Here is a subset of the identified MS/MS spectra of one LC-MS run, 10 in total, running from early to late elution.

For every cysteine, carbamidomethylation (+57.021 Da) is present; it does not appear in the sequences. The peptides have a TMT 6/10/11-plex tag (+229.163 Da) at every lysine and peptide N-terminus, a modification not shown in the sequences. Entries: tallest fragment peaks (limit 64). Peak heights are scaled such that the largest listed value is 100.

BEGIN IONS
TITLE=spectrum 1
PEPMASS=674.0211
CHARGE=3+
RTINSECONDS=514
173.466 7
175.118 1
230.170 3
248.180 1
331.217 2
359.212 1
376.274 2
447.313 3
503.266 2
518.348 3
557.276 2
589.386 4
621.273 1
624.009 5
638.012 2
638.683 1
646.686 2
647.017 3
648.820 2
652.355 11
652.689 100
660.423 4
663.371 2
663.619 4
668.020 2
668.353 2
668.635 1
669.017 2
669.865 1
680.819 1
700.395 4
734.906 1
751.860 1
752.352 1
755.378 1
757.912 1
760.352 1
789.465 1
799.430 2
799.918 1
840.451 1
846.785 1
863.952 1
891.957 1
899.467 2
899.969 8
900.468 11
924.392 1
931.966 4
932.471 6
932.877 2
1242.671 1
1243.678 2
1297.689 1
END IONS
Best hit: EM[+15.9949]DRPTQQEAAAAK
Reliability: high, 99%
Competing matches: -
Peak labels: parent-CH4SO+++ 652.689, y5 660.423, y11++ 700.395, y4 589.386, y3 518.348, y2 447.313, whole tag 230.170, b3-CH4SO 557.276, parent-H2O+++ isotope 668.353, y1 376.274, a1 331.217, y10 1243.678, parent-H2O+++ 668.020, b3 621.273, y12++ 757.912, y6 789.465, b9++ 680.819, b4-NH3 760.352, b1 359.212, b11++ 751.860

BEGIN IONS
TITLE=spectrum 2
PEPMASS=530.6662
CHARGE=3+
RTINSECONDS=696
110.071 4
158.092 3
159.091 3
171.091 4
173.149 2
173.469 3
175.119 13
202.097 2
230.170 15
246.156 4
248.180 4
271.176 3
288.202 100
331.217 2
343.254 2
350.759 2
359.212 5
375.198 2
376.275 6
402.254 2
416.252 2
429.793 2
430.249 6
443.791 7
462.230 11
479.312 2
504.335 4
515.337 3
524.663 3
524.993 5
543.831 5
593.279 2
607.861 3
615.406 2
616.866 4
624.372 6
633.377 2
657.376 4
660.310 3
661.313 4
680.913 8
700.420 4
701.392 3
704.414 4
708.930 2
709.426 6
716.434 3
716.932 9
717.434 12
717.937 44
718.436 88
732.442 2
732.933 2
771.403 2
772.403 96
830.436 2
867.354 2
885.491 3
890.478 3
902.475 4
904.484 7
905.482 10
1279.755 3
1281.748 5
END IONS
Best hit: LKGEAEQK
Reliability: fairly high, 90%
Competing matches: -
Peak labels: whole tag 230.170, b4++ 443.791, y7++ 624.372, y1 376.275, b6++ 543.831, parent-NH3+++ 524.993, y2 504.335, y4 704.414, y6 890.478, parent-H2O+++ 524.663, b7++ 607.861, y3 633.377, b1 343.254, b5++ 479.312, b2++ 350.759

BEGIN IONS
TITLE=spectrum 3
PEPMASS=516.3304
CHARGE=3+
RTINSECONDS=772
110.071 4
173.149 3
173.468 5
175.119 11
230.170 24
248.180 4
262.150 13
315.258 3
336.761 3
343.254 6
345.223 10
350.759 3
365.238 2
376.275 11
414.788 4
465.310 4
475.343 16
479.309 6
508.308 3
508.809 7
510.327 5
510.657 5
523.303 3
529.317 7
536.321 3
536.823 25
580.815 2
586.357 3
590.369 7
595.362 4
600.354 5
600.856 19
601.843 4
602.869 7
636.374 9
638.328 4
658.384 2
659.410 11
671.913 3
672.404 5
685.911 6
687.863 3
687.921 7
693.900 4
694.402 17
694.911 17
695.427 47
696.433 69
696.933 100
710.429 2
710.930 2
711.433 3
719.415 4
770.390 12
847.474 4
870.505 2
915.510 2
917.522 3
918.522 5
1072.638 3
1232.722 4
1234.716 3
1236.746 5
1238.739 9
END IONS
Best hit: LKQEDVK
Reliability: high, 99%
Competing matches: -
Peak labels: b5++ 536.823, whole tag 230.170, y2 475.343, y1 376.275, y6++ 602.869, y3 590.369, b1 343.254, b4++ 479.309, parent-NH3+++ 510.657, parent-H2O+++ 510.327, y5 847.474, y4 719.415, b3++ 414.788, b2++ 350.759, a1 315.258, b6++ 586.357, b5 1072.638

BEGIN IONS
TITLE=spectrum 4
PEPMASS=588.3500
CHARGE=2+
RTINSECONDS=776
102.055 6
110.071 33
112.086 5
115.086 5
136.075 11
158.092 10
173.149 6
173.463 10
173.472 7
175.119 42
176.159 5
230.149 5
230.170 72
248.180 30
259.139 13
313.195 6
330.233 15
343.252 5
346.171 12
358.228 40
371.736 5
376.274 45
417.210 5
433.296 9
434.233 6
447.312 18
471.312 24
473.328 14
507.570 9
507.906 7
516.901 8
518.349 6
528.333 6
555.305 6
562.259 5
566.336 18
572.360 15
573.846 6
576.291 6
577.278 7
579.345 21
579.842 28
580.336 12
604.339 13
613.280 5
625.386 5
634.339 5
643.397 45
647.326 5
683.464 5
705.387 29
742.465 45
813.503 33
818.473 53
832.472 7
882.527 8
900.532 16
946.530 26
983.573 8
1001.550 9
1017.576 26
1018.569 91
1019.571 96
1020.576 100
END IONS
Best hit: QLTAVASTR
Reliability: high, 99%
Competing matches: -
Peak labels: whole tag 230.170, y8 818.473, b4 643.397, b5 742.465, y1 175.119, b1 358.228, b6 813.503, y7 705.387, parent-NH3++ 579.842, b2 471.312, parent-H2O++ 579.345, b7 900.532, b3 572.360, a1 330.233, y2-NH3 259.139, y6 604.339, y3-NH3 346.171, y1-NH3 158.092, b8-H2O 983.573, b7-H2O 882.527, y4 434.233, b4-H2O 625.386, y4-NH3 417.210, imm(R-NH3) 112.086

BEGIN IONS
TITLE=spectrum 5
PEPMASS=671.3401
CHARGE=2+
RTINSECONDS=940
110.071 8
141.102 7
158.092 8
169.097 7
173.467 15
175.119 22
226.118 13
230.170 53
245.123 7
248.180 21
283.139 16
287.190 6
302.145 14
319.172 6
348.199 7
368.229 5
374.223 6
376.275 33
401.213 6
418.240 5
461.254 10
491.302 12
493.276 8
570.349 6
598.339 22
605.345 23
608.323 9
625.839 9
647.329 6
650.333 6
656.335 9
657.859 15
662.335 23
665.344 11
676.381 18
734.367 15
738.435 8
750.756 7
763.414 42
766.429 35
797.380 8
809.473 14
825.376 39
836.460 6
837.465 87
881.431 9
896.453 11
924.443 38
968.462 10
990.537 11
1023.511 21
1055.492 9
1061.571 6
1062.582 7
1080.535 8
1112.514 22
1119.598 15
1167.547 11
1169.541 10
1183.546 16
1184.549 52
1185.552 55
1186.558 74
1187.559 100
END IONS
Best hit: GSSFGCVVGSR
Reliability: high, 99%
Competing matches: -
Peak labels: whole tag 230.170, b6 825.376, b7 924.443, parent-H2O++ 662.335, y1 175.119, b8 1023.511, y7 734.367, y3-NH3 302.145, b5 665.344, a7 896.453, y9 968.462, b3 461.254, y10 1055.492, b4 608.323, y8 881.431, b9 1080.535, y1-NH3 158.092, a6 797.380, y2-NH3 245.123, y4-NH3 401.213, b5-H2O 647.329, b1 287.190, b2 374.223, y3 319.172, y4 418.240

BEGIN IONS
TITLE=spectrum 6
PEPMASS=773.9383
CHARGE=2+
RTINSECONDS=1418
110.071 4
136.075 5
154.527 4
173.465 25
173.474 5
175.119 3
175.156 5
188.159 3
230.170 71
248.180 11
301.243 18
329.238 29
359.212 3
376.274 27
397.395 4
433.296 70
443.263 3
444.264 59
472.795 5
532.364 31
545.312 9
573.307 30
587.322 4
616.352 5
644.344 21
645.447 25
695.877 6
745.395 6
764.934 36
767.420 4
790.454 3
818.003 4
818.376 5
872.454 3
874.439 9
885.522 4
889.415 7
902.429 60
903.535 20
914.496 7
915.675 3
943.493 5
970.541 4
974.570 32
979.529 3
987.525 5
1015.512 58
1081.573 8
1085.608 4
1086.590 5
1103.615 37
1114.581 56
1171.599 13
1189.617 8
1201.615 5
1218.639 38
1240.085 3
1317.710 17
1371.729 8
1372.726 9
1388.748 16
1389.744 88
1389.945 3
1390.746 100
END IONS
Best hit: VDEAEELVGK
Reliability: high, 99%
Competing matches: -
Peak labels: whole tag 230.170, y2 433.296, b6 902.429, b2 444.264, b7 1015.512, b8 1114.581, y9 1218.639, y8 1103.615, parent-H2O++ 764.934, y7 974.570, y3 532.364, b3 573.307, b1 329.238, y1 376.274, y4 645.447, b4 644.344, y6 903.535, a1 301.243, b9 1171.599, a3 545.312, a6 874.439, y8-NH3 1086.590, a4 616.352, y9-NH3 1201.615, y8-H2O 1085.608, y6-H2O 885.522, y6-H2O++ 443.263

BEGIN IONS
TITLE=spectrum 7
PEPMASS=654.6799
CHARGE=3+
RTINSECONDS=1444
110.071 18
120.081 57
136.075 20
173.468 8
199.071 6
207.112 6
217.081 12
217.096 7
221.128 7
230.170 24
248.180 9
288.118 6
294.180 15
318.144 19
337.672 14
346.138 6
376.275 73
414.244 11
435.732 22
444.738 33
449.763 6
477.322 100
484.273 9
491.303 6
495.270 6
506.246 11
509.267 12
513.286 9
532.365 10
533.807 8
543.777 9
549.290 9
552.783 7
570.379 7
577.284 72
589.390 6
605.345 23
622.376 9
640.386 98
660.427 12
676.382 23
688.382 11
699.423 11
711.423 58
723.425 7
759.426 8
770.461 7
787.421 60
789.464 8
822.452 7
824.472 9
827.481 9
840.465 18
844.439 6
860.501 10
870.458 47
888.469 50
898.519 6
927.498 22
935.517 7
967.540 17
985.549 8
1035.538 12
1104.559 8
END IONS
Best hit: EM[+15.9949]APLTFSEAYTK
Reliability: high, 99%
Competing matches: -
Peak labels: y2 477.322, y3 640.386, y1 376.275, b3 577.284, b5 787.421, y4 711.423, imm(F) 120.081, b6 888.469, b6-H2O 870.458, whole tag 230.170, y6 927.498, imm(Y) 136.075, y5 840.465, SE internal 217.081, b7 1035.538, b2 506.246, y3-H2O 622.376, b6-CH4SO 824.472, b3-CH4SO 513.286, a3 549.290, a5 759.426, b8-H2O 1104.559, b5-CH4SO 723.425, y5-H2O 822.452, SEA internal 288.118, SE-H2O internal 199.071

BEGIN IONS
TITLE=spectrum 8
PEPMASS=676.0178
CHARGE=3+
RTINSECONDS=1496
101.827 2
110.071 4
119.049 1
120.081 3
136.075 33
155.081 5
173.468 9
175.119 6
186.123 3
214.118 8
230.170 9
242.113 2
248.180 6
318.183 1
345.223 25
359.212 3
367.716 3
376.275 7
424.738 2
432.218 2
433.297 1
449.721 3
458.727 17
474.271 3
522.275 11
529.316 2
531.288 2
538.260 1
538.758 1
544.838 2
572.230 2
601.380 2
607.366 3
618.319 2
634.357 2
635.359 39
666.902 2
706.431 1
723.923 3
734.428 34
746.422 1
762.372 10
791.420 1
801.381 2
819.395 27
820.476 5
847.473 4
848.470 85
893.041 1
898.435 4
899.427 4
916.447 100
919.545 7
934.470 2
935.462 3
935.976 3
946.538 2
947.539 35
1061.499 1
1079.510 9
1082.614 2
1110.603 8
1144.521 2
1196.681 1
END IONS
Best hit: EYLVNVYPGSGSADGIR
Reliability: high, 99%
Competing matches: -
Peak labels: y10 916.447, b5 848.470, b3 635.359, b6 947.539, b4 734.428, imm(Y) 136.075, y9 819.395, y3 345.223, y10++ 458.727, b2 522.275, y8 762.372, y11 1079.510, whole tag 230.170, b7 1110.603, VN internal 214.118, a6 919.545, y1 175.119, a5 820.476, PG internal 155.081, y10-H2O 898.435, y10-NH3 899.427, y10-H2O++ 449.721, a3 607.366, b1 359.212, VN-CO internal 186.123, y6 618.319, y5 531.288, y9-H2O 801.381, PGS internal 242.113, a4 706.431, y11-H2O 1061.499

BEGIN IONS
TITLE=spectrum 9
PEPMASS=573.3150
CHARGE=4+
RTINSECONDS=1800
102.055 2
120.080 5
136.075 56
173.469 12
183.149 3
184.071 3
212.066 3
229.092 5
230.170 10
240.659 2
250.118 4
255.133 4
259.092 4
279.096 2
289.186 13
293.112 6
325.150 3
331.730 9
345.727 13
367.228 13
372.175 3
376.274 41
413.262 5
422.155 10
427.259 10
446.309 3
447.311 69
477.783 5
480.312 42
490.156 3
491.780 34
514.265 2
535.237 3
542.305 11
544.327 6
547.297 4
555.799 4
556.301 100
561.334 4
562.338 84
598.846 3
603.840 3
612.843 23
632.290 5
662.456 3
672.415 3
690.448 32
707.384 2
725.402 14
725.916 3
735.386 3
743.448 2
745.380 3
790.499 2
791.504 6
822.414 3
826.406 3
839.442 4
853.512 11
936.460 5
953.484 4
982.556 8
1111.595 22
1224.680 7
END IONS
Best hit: HLPIYEELLNNYDAK
Reliability: high, 99%
Competing matches: -
Peak labels: b7++ 556.301, y3 562.338, y2 447.311, imm(Y) 136.075, b2 480.312, y1 376.274, b6++ 491.780, b4 690.448, b8++ 612.843, b7 1111.595, y4 725.402, b4++ 345.727, b1 367.228, b3++ 289.186, b5 853.512, b5++ 427.259, whole tag 230.170, YEE internal 422.155, b6 982.556, b8 1224.680, YE internal 293.112, y3-H2O 544.327, NN internal 229.092, PIYEE internal 632.290, y6-NH3 936.460, y5 839.442, EE internal 259.092, y6 953.484, b7-H2O++ 547.297, y5-NH3 822.414, IYEE internal 535.237, EEL internal 372.175, b8-H2O++ 603.840, a4 662.456, imm(E) 102.055, y4-H2O 707.384, YD internal 279.096, b2++ 240.659

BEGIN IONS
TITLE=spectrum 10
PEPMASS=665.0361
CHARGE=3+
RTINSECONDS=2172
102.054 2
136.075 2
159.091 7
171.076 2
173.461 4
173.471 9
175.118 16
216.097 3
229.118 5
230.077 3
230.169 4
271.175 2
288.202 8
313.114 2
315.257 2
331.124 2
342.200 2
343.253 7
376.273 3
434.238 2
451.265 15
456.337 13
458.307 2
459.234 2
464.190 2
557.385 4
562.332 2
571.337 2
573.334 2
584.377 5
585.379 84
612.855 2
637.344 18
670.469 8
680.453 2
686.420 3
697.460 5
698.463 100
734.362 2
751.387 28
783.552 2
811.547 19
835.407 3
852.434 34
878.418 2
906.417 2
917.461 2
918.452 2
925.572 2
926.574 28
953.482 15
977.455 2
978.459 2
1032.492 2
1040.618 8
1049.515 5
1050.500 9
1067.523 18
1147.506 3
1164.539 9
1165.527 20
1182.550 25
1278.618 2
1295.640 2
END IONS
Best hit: LLELIDNTTNWYIR
Reliability: high, 99%
Competing matches: -
Peak labels: b4 698.463, b3 585.379, y6 852.434, b6 926.574, y5 751.387, y9 1182.550, y9-NH3 1165.527, b5 811.547, y8 1067.523, y4 637.344, y1 175.118, y7 953.482, y3 451.265, b2 456.337, y8-NH3 1050.500, y9-H2O 1164.539, a4 670.469, b7 1040.618, y2 288.202, b1 343.253, imm(W) 159.091, y8-H2O 1049.515, ID internal 229.118, a3 557.385, whole tag 230.169, NT internal 216.097, DN internal 230.077, y6-NH3 835.407, y3-NH3 434.238, y5-NH3 734.362, b4-H2O 680.453, y10-NH3 1278.618, imm(E) 102.054, y2-NH3 271.175, NWY internal 464.190, DNT-H2O internal 313.114, a5 783.552, DNT internal 331.124, imm(Y) 136.075, a1 315.257, y10 1295.640, LID internal 342.200

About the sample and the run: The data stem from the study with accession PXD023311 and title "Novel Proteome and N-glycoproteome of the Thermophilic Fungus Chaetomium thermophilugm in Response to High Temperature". The material is from Thermochaetoides thermophila. Enzyme: trypsin. Setup: Q Exactive Plus, HCD.